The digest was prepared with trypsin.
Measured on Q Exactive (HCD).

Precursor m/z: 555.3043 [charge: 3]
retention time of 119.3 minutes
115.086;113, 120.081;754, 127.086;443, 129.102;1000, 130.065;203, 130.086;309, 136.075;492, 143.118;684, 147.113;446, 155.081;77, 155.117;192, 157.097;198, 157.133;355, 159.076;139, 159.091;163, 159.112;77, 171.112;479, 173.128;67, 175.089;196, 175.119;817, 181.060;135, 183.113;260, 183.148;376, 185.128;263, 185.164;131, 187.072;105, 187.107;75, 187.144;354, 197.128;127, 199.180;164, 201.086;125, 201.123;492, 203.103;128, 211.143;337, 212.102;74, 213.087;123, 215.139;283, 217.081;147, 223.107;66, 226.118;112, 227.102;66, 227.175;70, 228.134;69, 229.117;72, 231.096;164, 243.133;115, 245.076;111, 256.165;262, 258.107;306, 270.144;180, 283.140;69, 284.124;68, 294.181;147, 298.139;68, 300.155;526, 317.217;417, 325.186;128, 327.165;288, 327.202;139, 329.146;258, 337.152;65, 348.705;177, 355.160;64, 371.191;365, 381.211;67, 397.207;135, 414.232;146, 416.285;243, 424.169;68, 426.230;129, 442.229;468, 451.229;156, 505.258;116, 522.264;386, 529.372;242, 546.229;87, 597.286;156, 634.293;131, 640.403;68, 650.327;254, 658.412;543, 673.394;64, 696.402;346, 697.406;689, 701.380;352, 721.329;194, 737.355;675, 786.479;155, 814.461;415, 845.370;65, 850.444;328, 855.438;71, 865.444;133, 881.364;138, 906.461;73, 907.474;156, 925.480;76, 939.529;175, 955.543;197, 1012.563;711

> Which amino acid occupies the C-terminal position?
R, arginine.

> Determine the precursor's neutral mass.
By the relation M = (m/z − 1.00728) × 3, M is 1662.891 Da.

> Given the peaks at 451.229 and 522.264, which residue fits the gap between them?
The two peaks differ by 71.035; this matches alanine (A), residue mass 71.037.

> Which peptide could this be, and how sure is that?
KQTETLLLSQAFER - 0.99

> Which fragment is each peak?
120.08  b2-H2O++
175.12  y1+
226.12  y3++
451.23  y3+
522.26  y4+
650.33  y5+
701.38  b6+
737.36  y6+
814.46  b7+
850.44  y7+

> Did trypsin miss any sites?
Missed cleavage count: 1; located after K1.

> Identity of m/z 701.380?
You are looking at b6+ at m/z 701.380, which corresponds to the first 6 residues (KQTETL), charge 1+.

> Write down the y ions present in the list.
y1, y3, y4, y5, y6 and y7.